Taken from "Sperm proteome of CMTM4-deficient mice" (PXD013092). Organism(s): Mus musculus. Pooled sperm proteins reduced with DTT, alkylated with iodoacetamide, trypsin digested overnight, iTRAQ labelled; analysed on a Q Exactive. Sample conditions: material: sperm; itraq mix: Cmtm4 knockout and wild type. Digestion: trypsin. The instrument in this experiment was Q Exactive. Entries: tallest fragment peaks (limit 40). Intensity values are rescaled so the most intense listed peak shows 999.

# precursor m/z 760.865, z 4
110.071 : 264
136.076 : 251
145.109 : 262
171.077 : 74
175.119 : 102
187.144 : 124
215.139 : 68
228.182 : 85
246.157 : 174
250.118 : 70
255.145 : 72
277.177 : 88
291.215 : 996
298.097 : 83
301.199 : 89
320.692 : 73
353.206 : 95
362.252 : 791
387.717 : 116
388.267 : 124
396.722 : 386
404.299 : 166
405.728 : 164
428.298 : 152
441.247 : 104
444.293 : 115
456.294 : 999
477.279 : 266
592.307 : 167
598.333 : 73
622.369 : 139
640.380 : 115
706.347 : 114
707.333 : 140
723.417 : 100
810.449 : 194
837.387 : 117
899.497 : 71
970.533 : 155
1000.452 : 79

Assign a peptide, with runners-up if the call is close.
[iTRAQ4plex]-TPLPSTSAAITINC[Carbamidomethyl]HTC[Carbamidomethyl]AYMNDDAK[iTRAQ4plex] (high)

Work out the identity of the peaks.
110.07: imm H | 136.08: imm Y | 145.11: intact tag | 187.14: int(IT-CO) | 215.14: int(IT) | 246.16: b1 | 291.22: y1 | 298.10: int(C[Carbamidomethyl]H) | 362.25: y2 | 428.30: a3 | 456.29: b3 | 477.28: y3 | 592.31: y4 | 622.37: b5-H2O | 640.38: b5 | 706.35: y5 | 723.42: b6-H2O | 810.45: b7-H2O | 837.39: y6 | 899.50: b8 | 970.53: b9 | 1000.45: y7

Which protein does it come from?
Acrosomal protein SP-10 (Acrv1, P50289), residues 173 to 197.

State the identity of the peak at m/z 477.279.
The m/z 477.279 peak is y3, meaning the last 3 residues (DAK), charge 1+.

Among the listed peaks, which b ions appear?
b1, b3, b5, b8 and b9.